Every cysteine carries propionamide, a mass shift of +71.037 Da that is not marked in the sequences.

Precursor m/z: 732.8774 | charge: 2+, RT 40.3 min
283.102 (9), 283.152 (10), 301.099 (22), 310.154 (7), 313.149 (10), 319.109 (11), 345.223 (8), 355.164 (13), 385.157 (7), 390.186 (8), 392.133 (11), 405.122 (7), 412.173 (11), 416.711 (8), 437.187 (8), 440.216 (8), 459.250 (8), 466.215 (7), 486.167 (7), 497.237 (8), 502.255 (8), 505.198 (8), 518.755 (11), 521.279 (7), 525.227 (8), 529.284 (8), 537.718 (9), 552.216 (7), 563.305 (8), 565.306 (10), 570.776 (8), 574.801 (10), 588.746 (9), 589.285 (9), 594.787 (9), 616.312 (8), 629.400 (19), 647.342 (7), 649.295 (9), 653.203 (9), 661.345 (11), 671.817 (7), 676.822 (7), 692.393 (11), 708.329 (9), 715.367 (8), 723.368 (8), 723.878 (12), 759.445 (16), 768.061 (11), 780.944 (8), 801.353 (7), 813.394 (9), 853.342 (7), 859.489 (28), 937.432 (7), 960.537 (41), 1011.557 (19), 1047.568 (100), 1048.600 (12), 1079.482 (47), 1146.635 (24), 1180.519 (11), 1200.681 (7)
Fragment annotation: {"b3-H2O": 301.10, "b3": 319.11, "y11-NH3(2+)": 565.31, "y6": 629.40, "y8": 859.49, "y9": 960.54, "y10": 1047.57, "y11": 1146.64}
Best candidate: GSCVSTTEGIQLAK, probability 90%
Theoretical neutral mass: 1463.7290 Da
Mass error: +7.7 ppm
Bonds covered: 5 of 13
Source protein: Rho-related BTB domain-containing protein 3 (RHOBTB3, O94955)
Position in protein: 153-166

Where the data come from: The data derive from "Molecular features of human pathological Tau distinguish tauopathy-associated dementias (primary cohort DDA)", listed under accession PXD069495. Source species: Homo sapiens. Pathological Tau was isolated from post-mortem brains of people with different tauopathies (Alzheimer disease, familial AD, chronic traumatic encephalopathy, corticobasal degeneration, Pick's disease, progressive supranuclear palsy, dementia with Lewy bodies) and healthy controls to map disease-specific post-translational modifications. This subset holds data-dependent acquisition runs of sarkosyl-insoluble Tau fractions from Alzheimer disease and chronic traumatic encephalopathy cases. Experimental condition: material: cerebral cortex; clinical group: Alzheimer disease; extract: sarkosyl-insoluble fraction. Digestion of the proteins employed trypsin. Spectrometer: timsTOF Pro.